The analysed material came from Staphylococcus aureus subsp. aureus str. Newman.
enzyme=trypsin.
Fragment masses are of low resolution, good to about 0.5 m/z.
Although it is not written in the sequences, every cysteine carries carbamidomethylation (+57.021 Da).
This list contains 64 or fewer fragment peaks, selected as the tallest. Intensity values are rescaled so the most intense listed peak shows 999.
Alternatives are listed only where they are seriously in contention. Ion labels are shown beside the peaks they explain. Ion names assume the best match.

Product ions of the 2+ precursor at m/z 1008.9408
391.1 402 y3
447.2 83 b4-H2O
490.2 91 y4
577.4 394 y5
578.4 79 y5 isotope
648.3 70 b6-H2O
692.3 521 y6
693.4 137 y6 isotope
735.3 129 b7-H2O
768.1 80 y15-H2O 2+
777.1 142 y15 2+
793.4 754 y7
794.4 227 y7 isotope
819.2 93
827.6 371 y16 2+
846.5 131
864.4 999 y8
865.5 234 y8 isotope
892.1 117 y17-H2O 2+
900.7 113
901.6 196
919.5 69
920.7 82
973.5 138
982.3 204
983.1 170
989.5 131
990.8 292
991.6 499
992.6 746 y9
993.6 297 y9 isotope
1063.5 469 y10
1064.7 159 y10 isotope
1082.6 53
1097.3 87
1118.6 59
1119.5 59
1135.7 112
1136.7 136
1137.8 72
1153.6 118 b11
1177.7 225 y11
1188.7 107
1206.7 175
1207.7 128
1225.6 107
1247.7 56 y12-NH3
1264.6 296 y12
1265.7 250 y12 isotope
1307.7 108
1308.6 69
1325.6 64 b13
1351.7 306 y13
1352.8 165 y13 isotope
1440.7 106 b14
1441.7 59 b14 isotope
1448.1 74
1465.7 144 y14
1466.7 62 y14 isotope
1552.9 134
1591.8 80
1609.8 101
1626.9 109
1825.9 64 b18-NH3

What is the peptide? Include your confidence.
ESFTSNSSNAQATDSVSER
Chance of being right: 99%

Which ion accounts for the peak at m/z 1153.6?
Assignment for m/z 1153.6: b11, i.e. the first 11 residues (ESFTSNSSNAQ), charge 1+.